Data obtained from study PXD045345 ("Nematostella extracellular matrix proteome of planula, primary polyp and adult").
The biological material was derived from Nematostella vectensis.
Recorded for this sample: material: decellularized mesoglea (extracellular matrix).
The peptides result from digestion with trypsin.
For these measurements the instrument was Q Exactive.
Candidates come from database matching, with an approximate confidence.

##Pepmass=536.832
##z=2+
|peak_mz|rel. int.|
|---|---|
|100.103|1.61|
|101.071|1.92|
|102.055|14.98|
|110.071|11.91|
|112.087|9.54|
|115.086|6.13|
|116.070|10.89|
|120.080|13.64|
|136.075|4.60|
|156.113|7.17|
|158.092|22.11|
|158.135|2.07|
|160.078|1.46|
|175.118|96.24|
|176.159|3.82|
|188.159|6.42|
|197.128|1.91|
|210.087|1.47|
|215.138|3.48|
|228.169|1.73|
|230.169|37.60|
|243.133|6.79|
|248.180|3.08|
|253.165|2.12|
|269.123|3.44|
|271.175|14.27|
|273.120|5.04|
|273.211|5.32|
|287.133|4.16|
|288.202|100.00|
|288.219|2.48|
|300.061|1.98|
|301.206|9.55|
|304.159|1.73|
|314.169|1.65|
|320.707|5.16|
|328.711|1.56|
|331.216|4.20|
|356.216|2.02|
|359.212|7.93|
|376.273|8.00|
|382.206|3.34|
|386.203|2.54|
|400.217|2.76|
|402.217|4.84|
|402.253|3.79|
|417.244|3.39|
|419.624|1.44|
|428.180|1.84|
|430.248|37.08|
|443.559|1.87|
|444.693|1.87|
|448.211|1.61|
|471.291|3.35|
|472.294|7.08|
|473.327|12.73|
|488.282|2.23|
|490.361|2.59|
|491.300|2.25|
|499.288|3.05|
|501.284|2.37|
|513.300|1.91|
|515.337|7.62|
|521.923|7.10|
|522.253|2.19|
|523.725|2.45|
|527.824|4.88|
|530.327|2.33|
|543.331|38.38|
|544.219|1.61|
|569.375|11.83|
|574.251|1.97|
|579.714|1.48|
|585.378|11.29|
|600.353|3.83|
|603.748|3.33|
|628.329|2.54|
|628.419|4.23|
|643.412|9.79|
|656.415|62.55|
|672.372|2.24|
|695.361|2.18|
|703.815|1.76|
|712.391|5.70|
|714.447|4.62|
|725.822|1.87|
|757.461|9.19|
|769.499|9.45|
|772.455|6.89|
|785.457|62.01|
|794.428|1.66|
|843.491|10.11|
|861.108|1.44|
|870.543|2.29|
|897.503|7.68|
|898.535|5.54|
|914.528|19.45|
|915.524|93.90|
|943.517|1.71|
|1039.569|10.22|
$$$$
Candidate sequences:
1) (tmt)-IAELELR	0.35
2) (tmt)-ELAELLR	0.25
3) none of these	0.40
More than one sequence is compatible with the scan.
Neutral mass: 1071.649 Da
Labelled peaks (best match): 102.055 Imm-E; 112.087 Imm-R-NH3; 158.092 y1-NH3; 175.118 y1; 215.138 int EL-CO; 230.169 whole tag; 243.133 int EL; 271.175 y2-NH3; 288.202 y2; 314.169 int AEL; 356.216 int LEL; 400.217 y3-NH3; 417.244 y3; 513.300 y4-NH3; 515.337 a3; 527.824 p-H2O++; 530.327 y4; 543.331 b3; 628.419 a4; 656.415 b4; 712.391 y6-H2O; 757.461 a5; 785.457 b5; 870.543 a6; 898.535 b6